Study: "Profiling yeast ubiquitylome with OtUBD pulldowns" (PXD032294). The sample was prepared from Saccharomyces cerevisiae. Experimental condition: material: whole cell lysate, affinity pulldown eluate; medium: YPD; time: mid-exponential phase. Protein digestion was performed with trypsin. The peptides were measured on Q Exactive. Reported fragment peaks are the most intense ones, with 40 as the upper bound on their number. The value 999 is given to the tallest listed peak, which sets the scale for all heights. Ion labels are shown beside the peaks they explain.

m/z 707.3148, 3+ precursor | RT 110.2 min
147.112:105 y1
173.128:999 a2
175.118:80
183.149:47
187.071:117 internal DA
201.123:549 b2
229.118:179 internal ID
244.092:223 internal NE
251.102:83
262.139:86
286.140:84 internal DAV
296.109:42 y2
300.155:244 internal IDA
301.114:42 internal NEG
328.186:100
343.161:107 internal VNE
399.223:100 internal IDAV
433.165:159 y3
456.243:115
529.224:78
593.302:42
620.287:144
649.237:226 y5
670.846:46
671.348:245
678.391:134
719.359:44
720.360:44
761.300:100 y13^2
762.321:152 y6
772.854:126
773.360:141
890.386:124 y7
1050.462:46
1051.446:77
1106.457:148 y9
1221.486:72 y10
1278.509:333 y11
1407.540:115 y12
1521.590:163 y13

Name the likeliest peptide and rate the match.
SLIDAVNEGDSEQLSEHC[Methylthio]K - 99%

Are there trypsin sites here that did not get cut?
No missed cleavages.